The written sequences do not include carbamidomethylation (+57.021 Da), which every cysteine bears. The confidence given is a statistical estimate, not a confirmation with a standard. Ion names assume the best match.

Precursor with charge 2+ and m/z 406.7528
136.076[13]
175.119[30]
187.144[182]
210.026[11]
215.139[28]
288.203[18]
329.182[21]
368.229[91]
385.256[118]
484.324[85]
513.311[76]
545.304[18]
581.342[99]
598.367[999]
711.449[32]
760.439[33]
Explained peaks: {"y1": 175.119, "y2": 288.203, "y3": 385.256, "y4": 484.324, "y5": 598.367, "y6": 711.449, "b2": 215.139, "b3": 329.182, "y3-NH3": 368.229, "y5-NH3": 581.342, "a2": 187.144}
Sequence: TINVPLR (confidence 99%)
PTMs: none | Molecular formula: C36H65N11O10 | Share of listed intensity explained: 92% | Backbone bonds with an ion: 6 of 6 | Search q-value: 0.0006 | Protein: Complement C1q subcomponent subunit B (C1QB, P02746) | Location: 129-135 | Protein's organism: Homo sapiens

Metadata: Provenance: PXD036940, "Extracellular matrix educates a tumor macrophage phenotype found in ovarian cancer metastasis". Organism(s): Homo sapiens. Recorded for this sample: clinical group: ovarian cancer metastasis; extract: ECM enrichment, urea solubilization, trypsin digest. The proteins were cleaved with trypsin. Source instrument: Q Exactive.